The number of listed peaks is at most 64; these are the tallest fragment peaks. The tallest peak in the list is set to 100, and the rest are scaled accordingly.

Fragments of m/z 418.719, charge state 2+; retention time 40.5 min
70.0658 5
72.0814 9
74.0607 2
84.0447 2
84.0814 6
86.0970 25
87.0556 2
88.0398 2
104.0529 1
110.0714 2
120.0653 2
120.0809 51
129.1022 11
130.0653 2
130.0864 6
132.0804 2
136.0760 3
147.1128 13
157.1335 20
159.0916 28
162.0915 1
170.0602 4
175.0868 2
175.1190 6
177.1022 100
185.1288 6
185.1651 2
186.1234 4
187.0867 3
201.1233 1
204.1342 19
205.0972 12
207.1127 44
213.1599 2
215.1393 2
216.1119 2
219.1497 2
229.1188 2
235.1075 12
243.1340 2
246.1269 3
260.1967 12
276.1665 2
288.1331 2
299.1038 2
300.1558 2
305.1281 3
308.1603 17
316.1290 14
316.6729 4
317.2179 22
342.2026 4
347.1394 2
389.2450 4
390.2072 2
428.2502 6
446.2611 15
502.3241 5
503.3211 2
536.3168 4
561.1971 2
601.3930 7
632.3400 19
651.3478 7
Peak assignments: y1+ 147.11 | y2+ 204.13 | y3+ 317.22 | y4+ 446.26 | y5+ 632.34 | y5++ 316.67 | y6++ 390.21 | b2+ 205.10 | y1-H2O+ 129.10 | y1-NH3+ 130.09 | y2-H2O+ 186.12 | y4-H2O+ 428.25 | y5-NH3++ 308.16 | b2-H2O+ 187.09 | a2+ 177.10 | int(EI-CO) 215.14 | int(EI) 243.13 | int(WE-CO) 288.13 | int(EIG) 300.16 | int(WE) 316.13 | imm. E-H2O 84.04 | imm. K-NH3 84.08 | imm. L/I 86.10 | imm. F 120.08 | imm. W 159.09
Proposed sequence: GFWEIGK (very high)
Formula: C41H57N9O10; Explained intensity: 66%; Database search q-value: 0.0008; Source protein: GH16 domain-containing protein (PSYICH_LOCUS6315, A0A9P0CW18); Position in protein: 279-285; Organism: Psylliodes chrysocephalus; Stretches of unproven order: none

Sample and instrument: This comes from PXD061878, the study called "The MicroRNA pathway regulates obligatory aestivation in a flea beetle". Material from Psylliodes chrysocephalus was analysed. Recorded for this sample: material: whole body, adult females (pool of 4). Peptides were produced with trypsin as the protease. Fragment spectra were generated by HCD and measured on Q Exactive.